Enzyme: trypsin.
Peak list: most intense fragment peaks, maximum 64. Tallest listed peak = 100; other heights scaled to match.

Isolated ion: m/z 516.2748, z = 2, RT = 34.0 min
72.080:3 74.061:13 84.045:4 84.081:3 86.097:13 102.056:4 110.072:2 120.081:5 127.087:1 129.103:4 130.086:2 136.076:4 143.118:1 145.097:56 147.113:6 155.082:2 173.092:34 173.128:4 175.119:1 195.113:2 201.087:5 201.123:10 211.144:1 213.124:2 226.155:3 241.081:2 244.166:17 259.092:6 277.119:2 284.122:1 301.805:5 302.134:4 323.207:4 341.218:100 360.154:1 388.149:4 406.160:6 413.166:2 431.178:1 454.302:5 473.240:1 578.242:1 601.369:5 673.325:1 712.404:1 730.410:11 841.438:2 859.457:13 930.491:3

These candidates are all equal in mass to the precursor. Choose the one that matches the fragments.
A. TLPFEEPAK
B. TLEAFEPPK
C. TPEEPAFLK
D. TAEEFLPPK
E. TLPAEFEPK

The answer is D.

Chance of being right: 0.99
Ions assigned:
147.113 y1
244.166 y2
341.218 y3
454.302 y4
601.369 y5
730.410 y6
859.457 y7
930.491 y8
173.092 b2
302.134 b3
431.178 b4
578.242 b5
129.103 y1-H2O
130.086 y1-NH3
226.155 y2-H2O
323.207 y3-H2O
712.404 y6-H2O
841.438 y7-H2O
155.082 b2-H2O
284.122 b3-H2O
413.166 b4-H2O
673.325 b6-H2O
74.061 a1
145.097 a2
195.113 int. PP
201.087 int. AE
211.144 int. LP
241.081 int. EE-H2O
259.092 int. EE
277.119 int. EF
388.149 int. EEF-H2O
406.160 int. EEF
84.045 imm(E-H2O)
84.081 imm(K-NH3)
86.097 imm(L/I)
102.056 imm(E)
120.081 imm(F)